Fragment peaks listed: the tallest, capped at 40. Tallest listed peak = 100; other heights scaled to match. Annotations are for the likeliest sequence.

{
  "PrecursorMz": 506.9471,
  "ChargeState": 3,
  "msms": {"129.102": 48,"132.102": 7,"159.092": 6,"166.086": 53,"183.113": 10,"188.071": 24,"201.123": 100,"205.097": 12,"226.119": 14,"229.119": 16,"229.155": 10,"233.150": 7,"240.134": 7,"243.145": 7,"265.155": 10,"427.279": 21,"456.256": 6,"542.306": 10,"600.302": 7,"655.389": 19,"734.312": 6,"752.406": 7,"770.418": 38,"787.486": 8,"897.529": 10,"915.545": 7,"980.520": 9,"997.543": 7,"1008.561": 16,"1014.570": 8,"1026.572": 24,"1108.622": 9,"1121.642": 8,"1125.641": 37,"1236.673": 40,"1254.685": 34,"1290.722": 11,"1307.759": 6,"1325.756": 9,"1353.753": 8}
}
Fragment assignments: 166.086 y1, 265.155 y2, 1290.722 y11, 229.119 b2, 456.256 b4, 655.389 b6, 770.418 b7, 997.543 b9, 1125.641 b10, 1254.685 b11, 1353.753 b12, 752.406 b7-H2O, 980.520 b9-NH3, 1108.622 b10-NH3, 1236.673 b11-H2O, 201.123 a2, 1325.756 a12, 243.145 NK internal, 427.279 ARAK internal
Leading candidate: DLARAKDLNKEVF
ID confidence: 99%
PTMs: none | Mass error: -0.5 ppm | Backbone bonds with an ion: 8 of 12 | Source protein: Probable aconitate hydratase, mitochondrial (aco-2, P34455) | Organism: Caenorhabditis elegans | Precursor neutral mass: 1517.819 Da | Specificity: one end was not made by the enzyme

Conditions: Sample from Caenorhabditis elegans. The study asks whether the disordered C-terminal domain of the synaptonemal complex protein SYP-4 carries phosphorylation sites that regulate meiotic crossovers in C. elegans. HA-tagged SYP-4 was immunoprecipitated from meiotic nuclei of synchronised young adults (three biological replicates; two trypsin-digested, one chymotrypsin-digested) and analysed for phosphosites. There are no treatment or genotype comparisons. Recorded for this sample: strain: syp-4::ha(ie29); gfp::cosa-1(meIs8); genotype: HA-tagged SYP-4, GFP-tagged COSA-1; material: meiotic nuclei from germline; time: young adult (48 hours after L1); medium: peptone-enriched nematode growth medium with E. coli OP50; treatment: bait: anti-HA antibody (SYP-4::HA); extract: anti-HA immunoprecipitation, in-gel digestion. The proteins underwent chymotrypsin digestion.